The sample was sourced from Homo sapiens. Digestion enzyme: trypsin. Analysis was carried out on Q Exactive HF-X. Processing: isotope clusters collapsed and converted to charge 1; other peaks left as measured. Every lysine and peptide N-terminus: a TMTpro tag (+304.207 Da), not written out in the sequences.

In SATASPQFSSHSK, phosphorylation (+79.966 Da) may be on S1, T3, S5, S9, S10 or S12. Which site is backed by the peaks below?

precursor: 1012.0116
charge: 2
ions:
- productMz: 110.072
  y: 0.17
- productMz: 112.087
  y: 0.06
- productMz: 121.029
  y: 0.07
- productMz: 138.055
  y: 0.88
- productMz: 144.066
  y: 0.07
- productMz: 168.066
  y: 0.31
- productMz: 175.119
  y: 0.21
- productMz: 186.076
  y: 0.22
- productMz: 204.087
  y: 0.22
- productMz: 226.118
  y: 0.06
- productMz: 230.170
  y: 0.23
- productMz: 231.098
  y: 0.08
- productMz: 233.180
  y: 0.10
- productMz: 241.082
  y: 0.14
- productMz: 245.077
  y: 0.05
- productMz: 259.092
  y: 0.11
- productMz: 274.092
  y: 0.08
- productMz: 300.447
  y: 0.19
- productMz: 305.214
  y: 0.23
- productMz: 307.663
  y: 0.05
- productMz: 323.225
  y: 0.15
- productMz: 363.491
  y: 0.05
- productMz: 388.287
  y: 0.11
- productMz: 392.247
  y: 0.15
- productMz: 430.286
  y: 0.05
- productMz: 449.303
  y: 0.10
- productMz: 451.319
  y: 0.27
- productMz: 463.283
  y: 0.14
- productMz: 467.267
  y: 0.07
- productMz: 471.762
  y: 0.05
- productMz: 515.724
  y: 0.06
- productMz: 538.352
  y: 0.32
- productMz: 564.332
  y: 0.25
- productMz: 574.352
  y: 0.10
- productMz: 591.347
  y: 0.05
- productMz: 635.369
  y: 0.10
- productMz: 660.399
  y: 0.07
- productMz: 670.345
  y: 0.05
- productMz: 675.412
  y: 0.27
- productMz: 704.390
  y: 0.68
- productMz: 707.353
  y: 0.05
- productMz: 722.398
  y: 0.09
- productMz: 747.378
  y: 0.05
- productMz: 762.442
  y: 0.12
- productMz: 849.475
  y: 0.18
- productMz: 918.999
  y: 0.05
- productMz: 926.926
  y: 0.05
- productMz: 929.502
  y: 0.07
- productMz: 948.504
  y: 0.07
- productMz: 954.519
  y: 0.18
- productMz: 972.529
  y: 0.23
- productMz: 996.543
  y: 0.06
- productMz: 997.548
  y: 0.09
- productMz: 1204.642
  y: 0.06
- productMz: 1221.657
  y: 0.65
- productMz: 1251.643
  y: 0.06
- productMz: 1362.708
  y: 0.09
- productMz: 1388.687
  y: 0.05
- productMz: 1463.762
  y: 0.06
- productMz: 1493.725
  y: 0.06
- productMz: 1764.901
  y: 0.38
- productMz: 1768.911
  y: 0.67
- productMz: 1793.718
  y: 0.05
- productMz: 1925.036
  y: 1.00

SATAS[+79.9663]PQFSSHSK, modified at S5. Modification at S5 explains b3 at 564.332 and b4 at 635.369; modification at T3 does not. S5 fits b1 at 392.247, b2 at 463.283 and b3 at 564.332; the alternative, S1, fails to. Ion evidence (y5 at 849.475, y6 at 996.543 and y8 at 1221.657) fits S5, not S9.

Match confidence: 99%
Ions assigned: 451.319 y1 +K, 538.352 y2 +S, 675.412 y3 +H, 762.442 y4 +S, 849.475 y5 +S, 996.543 y6 +F, 1221.657 y8 +PQ, 392.247 b1 +S, 463.283 b2 +A, 564.332 b3 +T, 635.369 b4 +A, 704.390 b5-H3PO4, 929.502 b7-H3PO4, 110.072 immonium H, 305.214 intact tag